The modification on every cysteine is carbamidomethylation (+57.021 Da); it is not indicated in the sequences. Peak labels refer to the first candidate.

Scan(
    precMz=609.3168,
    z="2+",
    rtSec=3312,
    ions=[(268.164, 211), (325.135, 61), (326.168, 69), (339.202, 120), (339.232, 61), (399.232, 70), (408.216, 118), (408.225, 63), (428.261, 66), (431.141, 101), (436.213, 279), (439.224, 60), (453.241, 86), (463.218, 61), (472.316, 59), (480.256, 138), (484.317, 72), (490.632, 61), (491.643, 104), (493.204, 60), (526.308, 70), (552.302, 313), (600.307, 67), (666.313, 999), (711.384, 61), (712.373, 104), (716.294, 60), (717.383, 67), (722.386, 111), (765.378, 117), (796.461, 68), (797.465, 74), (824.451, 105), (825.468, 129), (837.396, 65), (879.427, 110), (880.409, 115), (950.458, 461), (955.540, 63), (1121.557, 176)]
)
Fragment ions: 480.256 y4, 666.313 y6, 765.378 y7, 879.427 y8, 950.458 y9, 268.164 b3, 339.202 b4, 453.241 b5, 552.302 b6, 463.218 y4-NH3, 436.213 b5-NH3, 600.307 parent-H2O²⁺
Candidate: PGLANVGEYAAR
Confidence: very likely, 85%
Next best: none of these, long shot, 15%
Theoretical neutral mass: 1216.6200 Da | Intensity explained: 56% | Bonds covered: 5 of 11

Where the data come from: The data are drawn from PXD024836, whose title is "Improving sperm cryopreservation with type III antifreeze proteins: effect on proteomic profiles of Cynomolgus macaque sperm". The sample: organism: Macaca fascicularis; material: sperm. Cleavage enzyme: trypsin. Which instrument? timsTOF Pro.